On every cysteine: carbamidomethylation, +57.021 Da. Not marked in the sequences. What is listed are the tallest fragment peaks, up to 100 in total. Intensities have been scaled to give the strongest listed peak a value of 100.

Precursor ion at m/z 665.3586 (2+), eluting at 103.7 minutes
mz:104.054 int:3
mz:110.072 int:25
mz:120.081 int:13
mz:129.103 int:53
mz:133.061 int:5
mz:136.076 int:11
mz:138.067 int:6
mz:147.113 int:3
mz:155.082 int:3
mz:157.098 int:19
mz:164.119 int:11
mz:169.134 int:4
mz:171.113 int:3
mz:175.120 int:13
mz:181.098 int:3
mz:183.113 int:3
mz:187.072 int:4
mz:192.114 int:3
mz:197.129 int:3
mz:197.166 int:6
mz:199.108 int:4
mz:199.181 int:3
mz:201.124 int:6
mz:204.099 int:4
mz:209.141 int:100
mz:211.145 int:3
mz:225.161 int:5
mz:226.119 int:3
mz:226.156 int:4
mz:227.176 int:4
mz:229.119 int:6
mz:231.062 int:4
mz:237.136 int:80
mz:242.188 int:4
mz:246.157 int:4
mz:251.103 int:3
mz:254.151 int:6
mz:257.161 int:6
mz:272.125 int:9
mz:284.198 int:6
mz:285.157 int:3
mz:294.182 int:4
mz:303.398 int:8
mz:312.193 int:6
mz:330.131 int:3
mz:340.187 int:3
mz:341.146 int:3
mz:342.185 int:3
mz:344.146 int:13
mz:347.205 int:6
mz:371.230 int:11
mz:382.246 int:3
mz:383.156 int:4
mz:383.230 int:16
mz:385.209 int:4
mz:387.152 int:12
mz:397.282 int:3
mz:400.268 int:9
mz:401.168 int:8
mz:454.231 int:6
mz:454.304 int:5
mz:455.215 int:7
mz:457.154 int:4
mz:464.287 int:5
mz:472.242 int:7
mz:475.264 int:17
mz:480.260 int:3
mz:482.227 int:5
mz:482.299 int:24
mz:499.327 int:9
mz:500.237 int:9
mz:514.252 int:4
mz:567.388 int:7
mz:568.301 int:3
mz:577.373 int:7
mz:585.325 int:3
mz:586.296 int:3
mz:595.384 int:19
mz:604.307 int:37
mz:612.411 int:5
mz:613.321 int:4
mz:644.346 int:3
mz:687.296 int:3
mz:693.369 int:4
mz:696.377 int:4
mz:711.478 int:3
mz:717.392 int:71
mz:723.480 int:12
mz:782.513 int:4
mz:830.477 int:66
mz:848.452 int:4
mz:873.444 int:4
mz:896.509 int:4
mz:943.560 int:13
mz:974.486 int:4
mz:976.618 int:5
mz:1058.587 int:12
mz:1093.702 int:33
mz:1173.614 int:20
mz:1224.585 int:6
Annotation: 175.120 [y1] | 246.157 [y2] | 347.205 [y3] | 475.264 [y4] | 604.307 [y5] | 717.392 [y6] | 830.477 [y7] | 943.560 [y8] | 1058.587 [y9] | 1173.614 [y10] | 157.098 [b2] | 272.125 [b3] | 387.152 [b4] | 500.237 [b5] | 613.321 [b6] | 586.296 [y5-H2O] | 482.227 [b5-H2O] | 129.103 [a2] | 472.242 [a5] | 585.325 [a6] | 330.131 [internal-VDD] | 344.146 [internal-DDL]
Rank 1: GVDDLLLEQTAR
Match confidence: confident, 99%
Other possibilities: none
Modified residues: none
Molecular formula: C56H96N16O21
Monoisotopic mass: 1328.6936 Da
Error: +6.8 ppm
Cleavages seen: 10 of 11
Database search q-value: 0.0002
Observed mass: 1328.703 Da
Cleavage: one end was not made by the enzyme
Residues whose order the peaks leave open: G1-V2

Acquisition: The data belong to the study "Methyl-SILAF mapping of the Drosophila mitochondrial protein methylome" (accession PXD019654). The sample originates from Drosophila melanogaster. The proteins underwent trypsin digestion. Note that fragmentation was by HCD.